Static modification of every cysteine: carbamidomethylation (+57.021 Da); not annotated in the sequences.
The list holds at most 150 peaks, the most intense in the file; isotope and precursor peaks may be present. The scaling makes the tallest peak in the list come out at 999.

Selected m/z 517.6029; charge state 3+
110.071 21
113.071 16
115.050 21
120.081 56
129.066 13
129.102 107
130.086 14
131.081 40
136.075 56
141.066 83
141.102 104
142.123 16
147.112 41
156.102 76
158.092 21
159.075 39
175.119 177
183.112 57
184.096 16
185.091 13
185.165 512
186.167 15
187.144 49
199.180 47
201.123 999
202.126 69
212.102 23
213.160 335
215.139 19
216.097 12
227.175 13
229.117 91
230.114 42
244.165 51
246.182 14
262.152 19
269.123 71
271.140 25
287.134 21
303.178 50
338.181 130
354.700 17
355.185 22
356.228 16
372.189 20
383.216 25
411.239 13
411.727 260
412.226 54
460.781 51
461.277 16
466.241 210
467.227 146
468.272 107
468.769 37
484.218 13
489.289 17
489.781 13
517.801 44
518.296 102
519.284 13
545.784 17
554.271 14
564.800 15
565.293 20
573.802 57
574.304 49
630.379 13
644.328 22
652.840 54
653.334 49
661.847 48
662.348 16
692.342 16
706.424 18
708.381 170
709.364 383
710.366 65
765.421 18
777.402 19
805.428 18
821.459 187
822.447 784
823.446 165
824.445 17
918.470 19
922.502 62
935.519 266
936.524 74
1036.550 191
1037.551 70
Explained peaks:
175.119,y1 +R
303.178,y2 +Q
466.241,y3 +Y
708.381,y4 +K[GG]
354.700,y4 2+
821.459,y5 +L
411.239,y5 2+
935.519,y6 +N
1036.550,y7 +T
661.847,y10 2+ +GTQ
229.117,b2 +DI
158.092,y1-NH3
918.470,y6-NH3
573.802,y8-H2O 2+
652.840,y10-H2O 2+
201.123,a2
269.123,int(GTQ-H2O)
287.134,int(GTQ)
136.075,immonium Y
202.126,a2 13C
574.304,y8-H2O 2+ 13C
662.348,y10 2+ 13C
936.524,y6 13C
1037.551,y7 13C
Candidates, best first: {"DIGTQTNLK[GG]YQR": "firm, 99%"}
PTMs: a diglycine remnant of ubiquitin on K9; Chemical formula: C65H107N21O23; Calculated mass: 1549.7849 Da; Mass error: +1.3 ppm; Share of listed intensity explained: 39%; Cleavages seen: 8 of 11; Protein match: Centrosome-associated protein ALMS1 (Alms1, Q8K4E0); Species: Mus musculus; Order not fixed by the main ion series: D1-I2, G3-Q5

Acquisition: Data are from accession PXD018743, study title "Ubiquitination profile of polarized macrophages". The biological material was derived from Mus musculus. Conditions of this sample: material: macrophages; treatment: lipopolysaccharide; extract: K-ε-GG ubiquitin remnant peptide enrichment. The proteins underwent trypsin digestion. The mass spectrometer used was Q Exactive, with HCD as the fragmentation method.